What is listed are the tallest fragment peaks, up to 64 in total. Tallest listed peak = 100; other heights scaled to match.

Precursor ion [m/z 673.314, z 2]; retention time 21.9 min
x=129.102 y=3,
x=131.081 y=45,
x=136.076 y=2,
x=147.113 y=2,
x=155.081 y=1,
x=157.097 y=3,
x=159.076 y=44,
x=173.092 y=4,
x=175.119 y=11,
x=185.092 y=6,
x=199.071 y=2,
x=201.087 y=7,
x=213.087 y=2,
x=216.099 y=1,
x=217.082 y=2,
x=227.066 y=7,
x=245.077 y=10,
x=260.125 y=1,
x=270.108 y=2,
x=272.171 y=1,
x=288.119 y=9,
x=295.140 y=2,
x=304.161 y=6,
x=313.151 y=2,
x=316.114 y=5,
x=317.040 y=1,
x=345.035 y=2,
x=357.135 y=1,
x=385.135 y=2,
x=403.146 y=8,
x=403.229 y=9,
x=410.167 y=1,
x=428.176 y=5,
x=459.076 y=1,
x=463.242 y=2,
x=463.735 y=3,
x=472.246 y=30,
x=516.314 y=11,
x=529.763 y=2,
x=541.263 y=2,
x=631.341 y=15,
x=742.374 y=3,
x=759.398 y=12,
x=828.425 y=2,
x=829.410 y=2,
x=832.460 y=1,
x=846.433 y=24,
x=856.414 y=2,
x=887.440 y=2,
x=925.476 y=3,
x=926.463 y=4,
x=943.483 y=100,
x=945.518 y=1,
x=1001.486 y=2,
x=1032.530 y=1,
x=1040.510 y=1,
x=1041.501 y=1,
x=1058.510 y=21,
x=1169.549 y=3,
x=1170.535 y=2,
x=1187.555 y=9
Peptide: SAEDPSQDIVER [confident]
Explained intensity: 94%; Bond coverage: 10 of 11; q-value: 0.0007; From protein: Joining chain of multimeric IgA and IgM (JCHAIN, A0A8D0VP72); Species: Sus scrofa; Neutral mass: 1344.613 Da
Annotated peaks: 131.081 (a2), 157.097 (int. PS-CO), 159.076 (b2), 173.092 (int. AE-CO), 175.119 (y1), 185.092 (int. PS), 201.087 (int. AE), 213.087 (int. DP), 216.099 (int. SQ), 217.082 (int. ED-CO), 227.066 (int. ED-H2O), 245.077 (int. ED), 260.125 (a3), 270.108 (b3-H2O), 288.119 (b3), 295.140 (int. PSQ-H2O), 304.161 (y2), 313.151 (int. PSQ), 316.114 (int. AED), 385.135 (b4-H2O), 403.146 (b4), 403.229 (y3), 428.176 (int. DPSQ), 463.242 (y8-H2O 2+), 463.735 (y8-NH3 2+), 472.246 (y8 2+), 516.314 (y4), 529.763 (y9 2+), 541.263 (int. PSQDI), 631.341 (y5), 742.374 (y6-NH3), 759.398 (y6), 828.425 (y7-H2O), 829.410 (y7-NH3), 846.433 (y7), 925.476 (y8-H2O), 926.463 (y8-NH3), 943.483 (y8), 1040.510 (y9-H2O), 1058.510 (y9), 1169.549 (y10-H2O), 1170.535 (y10-NH3), 1187.555 (y10)

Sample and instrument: The protein sample was treated with trypsin for digestion. Tandem mass spectra were obtained on Q Exactive HF by means of HCD fragmentation.